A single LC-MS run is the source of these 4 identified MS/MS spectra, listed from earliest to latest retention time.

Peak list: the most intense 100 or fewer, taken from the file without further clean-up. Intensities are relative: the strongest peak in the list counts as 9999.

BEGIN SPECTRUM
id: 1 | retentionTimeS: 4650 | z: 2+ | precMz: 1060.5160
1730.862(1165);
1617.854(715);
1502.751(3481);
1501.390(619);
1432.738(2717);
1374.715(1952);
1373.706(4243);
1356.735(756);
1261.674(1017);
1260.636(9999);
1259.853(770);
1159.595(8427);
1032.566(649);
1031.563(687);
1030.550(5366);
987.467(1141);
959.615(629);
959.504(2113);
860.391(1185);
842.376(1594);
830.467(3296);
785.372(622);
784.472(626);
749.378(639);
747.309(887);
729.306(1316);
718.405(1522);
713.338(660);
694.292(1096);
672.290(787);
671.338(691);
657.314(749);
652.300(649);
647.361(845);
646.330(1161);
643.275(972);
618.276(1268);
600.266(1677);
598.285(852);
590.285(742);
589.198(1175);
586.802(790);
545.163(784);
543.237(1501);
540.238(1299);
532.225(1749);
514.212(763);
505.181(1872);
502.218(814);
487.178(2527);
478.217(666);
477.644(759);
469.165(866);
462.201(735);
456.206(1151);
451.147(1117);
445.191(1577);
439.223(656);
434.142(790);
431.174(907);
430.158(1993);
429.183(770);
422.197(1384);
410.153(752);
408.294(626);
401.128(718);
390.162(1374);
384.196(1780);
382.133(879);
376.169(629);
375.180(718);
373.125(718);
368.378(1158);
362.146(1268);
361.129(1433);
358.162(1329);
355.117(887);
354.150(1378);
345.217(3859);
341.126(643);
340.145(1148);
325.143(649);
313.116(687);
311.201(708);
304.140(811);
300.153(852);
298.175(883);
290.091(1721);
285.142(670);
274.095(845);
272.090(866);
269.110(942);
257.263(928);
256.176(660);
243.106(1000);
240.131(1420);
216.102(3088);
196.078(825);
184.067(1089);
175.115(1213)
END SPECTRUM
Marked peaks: 175.115 y1+ | 345.217 y3+ | 830.467 y8+ | 959.504 y9+ | 1030.550 y10+ | 1159.595 y11+ | 1260.636 y12+ | 1373.706 y13+ | 1502.751 y14+ | 1730.862 y16+ | 216.102 b3+ | 390.162 b5+ | 505.181 b6+ | 618.276 b7+ | 747.309 b8+ | 860.391 b9+ | 256.176 y2-H2O+ | 487.178 b6-H2O+ | 600.266 b7-H2O+ | 729.306 b8-H2O+ | 842.376 b9-H2O+ | 300.153 internal-EAV | 361.129 internal-ASSD | 431.174 internal-TEAE | 445.191 internal-SDLE | 1374.715 y13+ M+1
Peptide call: GSASSDLELTEAELATAEAVR
Confidence in the match: confident
Calculated mass: 2119.0281 Da; Bonds covered: 12 of 20; Neutral mass: 2119.017 Da

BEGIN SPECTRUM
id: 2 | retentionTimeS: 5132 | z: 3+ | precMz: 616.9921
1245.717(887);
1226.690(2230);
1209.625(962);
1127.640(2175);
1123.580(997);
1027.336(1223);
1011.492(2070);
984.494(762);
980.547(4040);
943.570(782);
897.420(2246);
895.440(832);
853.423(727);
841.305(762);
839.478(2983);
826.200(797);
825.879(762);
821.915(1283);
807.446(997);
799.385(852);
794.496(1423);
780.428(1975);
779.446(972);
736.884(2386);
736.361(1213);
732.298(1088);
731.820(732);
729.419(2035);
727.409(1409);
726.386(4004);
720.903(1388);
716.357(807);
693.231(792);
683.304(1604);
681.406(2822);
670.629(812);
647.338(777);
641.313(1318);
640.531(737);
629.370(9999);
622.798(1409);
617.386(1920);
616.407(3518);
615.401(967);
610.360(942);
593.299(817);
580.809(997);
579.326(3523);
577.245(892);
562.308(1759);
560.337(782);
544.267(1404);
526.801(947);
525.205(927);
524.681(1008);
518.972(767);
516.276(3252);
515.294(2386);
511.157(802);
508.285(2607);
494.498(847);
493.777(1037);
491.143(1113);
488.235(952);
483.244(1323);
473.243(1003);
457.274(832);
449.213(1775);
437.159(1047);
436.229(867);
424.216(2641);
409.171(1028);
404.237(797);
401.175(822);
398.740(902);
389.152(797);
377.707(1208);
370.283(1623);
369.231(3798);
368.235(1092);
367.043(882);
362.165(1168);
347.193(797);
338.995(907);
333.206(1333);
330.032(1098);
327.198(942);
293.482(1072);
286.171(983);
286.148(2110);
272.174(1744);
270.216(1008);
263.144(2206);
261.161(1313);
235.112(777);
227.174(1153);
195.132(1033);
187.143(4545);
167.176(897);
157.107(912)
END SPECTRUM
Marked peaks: 508.285 y4+ | 579.326 y5+ | 726.386 y6+ | 839.478 y7+ | 897.420 b8+ | 449.213 b8++ | 1123.580 b10+ | 562.308 b10++ | 157.107 y1-H2O+ | 404.237 y3-NH3+
Peptide call: FGVQHNVDIIFASFVR
Confidence in the match: probable
Calculated mass: 1847.9683 Da; Bonds covered: 5 of 15; Neutral mass: 1847.954 Da

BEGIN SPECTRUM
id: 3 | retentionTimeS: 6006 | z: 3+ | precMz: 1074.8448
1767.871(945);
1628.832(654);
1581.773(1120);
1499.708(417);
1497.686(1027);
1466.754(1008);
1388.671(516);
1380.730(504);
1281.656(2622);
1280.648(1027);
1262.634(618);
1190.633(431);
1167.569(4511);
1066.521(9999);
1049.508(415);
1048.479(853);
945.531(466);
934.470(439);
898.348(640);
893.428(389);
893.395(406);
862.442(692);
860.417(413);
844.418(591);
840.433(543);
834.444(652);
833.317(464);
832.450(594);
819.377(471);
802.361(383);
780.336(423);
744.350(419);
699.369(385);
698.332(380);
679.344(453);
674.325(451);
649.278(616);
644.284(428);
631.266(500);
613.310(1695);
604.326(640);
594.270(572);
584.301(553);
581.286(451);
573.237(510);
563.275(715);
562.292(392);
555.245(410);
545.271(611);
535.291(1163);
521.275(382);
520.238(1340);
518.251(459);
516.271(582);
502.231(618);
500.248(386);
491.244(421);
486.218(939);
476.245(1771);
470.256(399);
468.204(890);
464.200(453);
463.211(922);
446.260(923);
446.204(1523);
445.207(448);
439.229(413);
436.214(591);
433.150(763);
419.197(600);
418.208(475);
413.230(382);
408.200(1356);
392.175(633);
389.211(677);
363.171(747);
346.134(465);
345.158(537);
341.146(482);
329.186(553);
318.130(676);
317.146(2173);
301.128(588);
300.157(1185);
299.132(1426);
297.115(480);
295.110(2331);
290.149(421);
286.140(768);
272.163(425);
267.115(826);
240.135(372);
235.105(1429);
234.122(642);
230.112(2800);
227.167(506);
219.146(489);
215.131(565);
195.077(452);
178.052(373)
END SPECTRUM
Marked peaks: 290.149 y2+ | 389.211 y3+ | 476.245 y4+ | 613.310 y5+ | 840.433 y7+ | 1066.521 y9+ | 1167.569 y10+ | 584.301 y10++ | 1280.648 y11+ | 1466.754 y13+ | 1581.773 y14+ | 1767.871 y15+ | 230.112 b2+ | 317.146 b3+ | 563.275 b5+ | 862.442 b8+ | 1048.479 b10+ | 1049.508 y9-NH3+ | 1262.634 y11-H2O+ | 299.132 b3-H2O+ | 446.204 b4-H2O+ | 545.271 b5-H2O+ | 844.418 b8-H2O+ | 235.105 internal-SF | 267.115 internal-YM-CO | 286.140 internal-VGE | 295.110 internal-YM | 300.157 internal-GEI | 341.146 internal-PEN | 433.150 internal-MWD | 594.270 internal-LYMW
Peptide call: TQSFVGEIADLYMWDSVLTPENIHSVDR
Confidence in the match: confident
Calculated mass: 3221.5339 Da; Bonds covered: 16 of 27; Neutral mass: 3221.513 Da

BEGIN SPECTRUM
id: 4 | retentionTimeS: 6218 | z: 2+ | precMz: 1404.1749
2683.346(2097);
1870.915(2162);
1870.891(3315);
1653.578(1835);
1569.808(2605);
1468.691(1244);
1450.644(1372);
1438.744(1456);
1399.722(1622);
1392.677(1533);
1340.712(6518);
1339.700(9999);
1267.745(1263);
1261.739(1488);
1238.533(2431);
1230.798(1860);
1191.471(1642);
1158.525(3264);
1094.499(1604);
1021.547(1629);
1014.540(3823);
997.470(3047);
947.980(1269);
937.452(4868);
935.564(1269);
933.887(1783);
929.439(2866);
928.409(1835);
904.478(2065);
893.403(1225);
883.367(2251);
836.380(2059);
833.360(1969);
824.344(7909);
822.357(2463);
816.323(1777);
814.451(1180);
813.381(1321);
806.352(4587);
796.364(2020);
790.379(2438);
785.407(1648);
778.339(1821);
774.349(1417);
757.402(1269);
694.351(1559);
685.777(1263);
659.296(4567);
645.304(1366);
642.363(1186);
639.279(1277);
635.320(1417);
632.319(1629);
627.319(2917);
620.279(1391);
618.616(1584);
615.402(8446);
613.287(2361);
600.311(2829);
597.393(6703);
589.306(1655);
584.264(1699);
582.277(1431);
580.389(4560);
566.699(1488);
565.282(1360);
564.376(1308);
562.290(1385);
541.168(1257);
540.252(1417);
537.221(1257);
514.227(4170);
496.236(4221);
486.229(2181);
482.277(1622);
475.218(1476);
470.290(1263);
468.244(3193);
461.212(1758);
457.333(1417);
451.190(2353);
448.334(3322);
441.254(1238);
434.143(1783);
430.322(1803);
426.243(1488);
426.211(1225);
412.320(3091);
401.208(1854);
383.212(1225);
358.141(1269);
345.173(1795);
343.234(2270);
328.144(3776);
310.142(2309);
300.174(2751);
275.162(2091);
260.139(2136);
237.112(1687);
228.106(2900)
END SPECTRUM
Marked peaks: 343.234 y3+ | 757.402 y7+ | 1014.540 y10+ | 1339.700 y13+ | 1569.808 y15+ | 785.407 y15++ | 1870.915 y17+ | 1238.533 b9+ | 806.352 b6-H2O+ | 1450.644 b11-H2O+ | 1340.712 y13+ M+1
Peptide call: YFPETWIWDMVPLDLSGDGELPVK
Confidence in the match: probable
Calculated mass: 2806.3564 Da; Bonds covered: 6 of 23; Neutral mass: 2806.335 Da

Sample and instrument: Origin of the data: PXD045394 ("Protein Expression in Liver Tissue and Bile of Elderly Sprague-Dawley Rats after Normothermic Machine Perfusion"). The specimen is from Rattus norvegicus. Liver tissue homogenized and lyophilized; bile after 6 h perfusion; FASP digestion and desalting; nanoHPLC (UltiMate 3000) coupled to ESI-QTOF Impact II; ProteinScape label-free quantification, emPAI for bile. Proteins were proteolysed with trypsin. Acquisition instrument: impact II.